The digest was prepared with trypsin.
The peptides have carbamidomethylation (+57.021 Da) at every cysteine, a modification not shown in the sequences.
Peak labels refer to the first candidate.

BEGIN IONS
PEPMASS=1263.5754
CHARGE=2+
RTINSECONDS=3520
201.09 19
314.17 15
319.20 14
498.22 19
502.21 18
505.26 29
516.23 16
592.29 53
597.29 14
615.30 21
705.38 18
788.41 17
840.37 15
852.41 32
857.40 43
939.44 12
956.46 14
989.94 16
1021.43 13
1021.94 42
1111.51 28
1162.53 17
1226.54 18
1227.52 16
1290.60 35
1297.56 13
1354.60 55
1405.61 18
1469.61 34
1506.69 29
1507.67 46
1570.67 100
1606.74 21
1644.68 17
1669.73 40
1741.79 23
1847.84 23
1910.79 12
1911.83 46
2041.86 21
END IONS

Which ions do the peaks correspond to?
mz,ion
319.20,y3
505.26,y5
592.29,y6
705.38,y7
852.41,y8
1111.51,y10
1226.54,y11
1297.56,y12
1354.60,y13
1469.61,y14
1570.67,y15
1669.73,y16
1911.83,y19
201.09,b2
314.17,b3
516.23,b5
615.30,b6
857.40,b9
956.46,b10
1290.60,y13-CH4SO
1847.84,y19-CH4SO
498.22,b5-H2O
597.29,b6-H2O
840.37,b9-NH3
939.44,b10-NH3

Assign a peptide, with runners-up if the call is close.
AEISDVGNAVTDGADCVM(ox)LSGETAK
Est. probability: 99%
Alternative assignments: n/a

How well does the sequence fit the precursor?
The theoretical m/z is 1263.5704, which gives an error of +4.0 ppm.

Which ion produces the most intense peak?
mz=1570.67; ion=y15; description=the last 15 residues (TDGADCVMLSGETAK), charge 1+

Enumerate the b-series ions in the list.
b2, b3, b5, b6, b9 and b10.

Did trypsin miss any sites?
None.